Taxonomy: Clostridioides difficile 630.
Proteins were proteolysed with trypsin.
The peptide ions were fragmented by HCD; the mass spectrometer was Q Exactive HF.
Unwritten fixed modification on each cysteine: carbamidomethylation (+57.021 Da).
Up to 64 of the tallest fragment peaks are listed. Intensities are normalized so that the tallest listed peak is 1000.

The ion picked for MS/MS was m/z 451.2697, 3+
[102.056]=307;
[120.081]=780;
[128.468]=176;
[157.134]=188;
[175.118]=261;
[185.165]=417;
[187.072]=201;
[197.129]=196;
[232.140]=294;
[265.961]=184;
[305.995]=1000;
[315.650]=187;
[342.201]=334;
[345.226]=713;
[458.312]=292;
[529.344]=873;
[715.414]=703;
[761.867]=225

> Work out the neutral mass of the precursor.
1350.787 Da = 3 × (m/z − 1.00728).

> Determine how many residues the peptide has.
The peptide has 13 residues.

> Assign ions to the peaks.
529.34 y5, 345.23 y3, 715.41 y7, 185.17 a2, 342.20 b3, 102.06 imm E, 232.14 y2, 458.31 y4, 175.12 y1, 187.07 int(GE), 197.13 int(VP)

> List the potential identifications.
1. IVEVPVGEALIGR (very high, 99%)

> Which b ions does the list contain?
b3.

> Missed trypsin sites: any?
No site was missed.

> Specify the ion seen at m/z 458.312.
Ion y4 is the peak at m/z 458.312: the last 4 residues (LIGR), charge 1+.

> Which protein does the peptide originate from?
ATP synthase subunit alpha (atpA, Q180W8), residues 94 to 106.